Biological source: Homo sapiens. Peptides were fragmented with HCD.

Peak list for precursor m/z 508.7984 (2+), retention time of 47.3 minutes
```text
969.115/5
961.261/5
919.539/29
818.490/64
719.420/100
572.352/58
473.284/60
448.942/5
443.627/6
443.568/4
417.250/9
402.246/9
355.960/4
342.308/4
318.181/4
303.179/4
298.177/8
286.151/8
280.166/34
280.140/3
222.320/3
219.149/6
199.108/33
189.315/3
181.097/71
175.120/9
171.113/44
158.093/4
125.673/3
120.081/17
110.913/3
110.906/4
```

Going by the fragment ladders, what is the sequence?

The neutral mass calculated from the precursor m/z 508.7984 and charge 2+ is 1015.582 Da.

y-ion ladder, read starting at the C-terminus, from H2O plus a proton (19.018):
y1 175.120: +156.102 = R
y ion 303.179: +128.059 = a gap that may be Q, or A + G (this step gives no order)
y ion 402.246: +99.067 = V
y ion 473.284: +71.038 = A
y ion 572.352: +99.068 = V
y ion 719.420: +147.068 = F
y ion 818.490: +99.070 = V
y ion 919.539: +101.049 = T
MH+ minus the last y ion: 97.05 = P

b ladder, read from the N-terminal end, beginning with a proton (1.007):
b2 199.108: +198.101 = a gap that may be P + T (this step gives no order)
b3 298.177: +99.069 = V

Result: PTVFVAV[gap 128.059]R, incomplete where a mass is shown.

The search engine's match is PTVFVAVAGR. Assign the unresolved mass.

128.059 = AG (calculated 128.059)
Peptide mass: 1015.581 Da (calculated).

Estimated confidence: 99%
Interpreted peaks: y7 = 719.42, b2-H2O = 181.10, y8 = 818.49, y5 = 473.28, y6 = 572.35, a2 = 171.11, b3-H2O = 280.17, b2 = 199.11, y9 = 919.54, imm(F) = 120.08, int VFVA = 417.25, y1 = 175.12, y4 = 402.25, y3-NH3 = 286.15, b3 = 298.18, y3 = 303.18, y1-NH3 = 158.09, int FVA = 318.18